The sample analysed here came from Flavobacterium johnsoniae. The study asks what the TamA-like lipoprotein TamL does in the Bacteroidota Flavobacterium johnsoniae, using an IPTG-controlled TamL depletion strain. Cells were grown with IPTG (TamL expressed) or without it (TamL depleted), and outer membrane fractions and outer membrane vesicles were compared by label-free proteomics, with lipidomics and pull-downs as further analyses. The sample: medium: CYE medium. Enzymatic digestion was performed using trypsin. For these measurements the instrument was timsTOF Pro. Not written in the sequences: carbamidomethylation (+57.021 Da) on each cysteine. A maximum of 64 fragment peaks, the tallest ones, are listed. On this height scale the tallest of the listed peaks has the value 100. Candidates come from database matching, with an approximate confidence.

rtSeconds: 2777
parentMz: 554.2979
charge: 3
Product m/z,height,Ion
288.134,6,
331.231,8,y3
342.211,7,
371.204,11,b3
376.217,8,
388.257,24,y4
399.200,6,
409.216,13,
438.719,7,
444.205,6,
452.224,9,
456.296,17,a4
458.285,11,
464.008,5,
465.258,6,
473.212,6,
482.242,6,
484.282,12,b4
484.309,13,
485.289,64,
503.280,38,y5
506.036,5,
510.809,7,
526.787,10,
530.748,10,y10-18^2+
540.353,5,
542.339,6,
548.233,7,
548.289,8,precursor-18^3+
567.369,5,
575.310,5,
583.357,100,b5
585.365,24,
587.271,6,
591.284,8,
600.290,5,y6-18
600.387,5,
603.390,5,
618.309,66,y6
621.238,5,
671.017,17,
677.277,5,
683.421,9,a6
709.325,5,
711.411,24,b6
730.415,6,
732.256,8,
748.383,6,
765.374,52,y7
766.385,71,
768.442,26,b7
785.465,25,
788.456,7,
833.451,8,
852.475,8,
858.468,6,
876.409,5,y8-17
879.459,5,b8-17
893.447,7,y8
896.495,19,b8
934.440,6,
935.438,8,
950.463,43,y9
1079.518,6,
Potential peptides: {"VRDIVQGQFDN(deam)GLAK": "99%"}
Backbone bonds with an ion: 10 of 14 | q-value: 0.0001 | Species: Flavobacterium johnsoniae | Order not shown by the fragments: V1-D3, L13-K15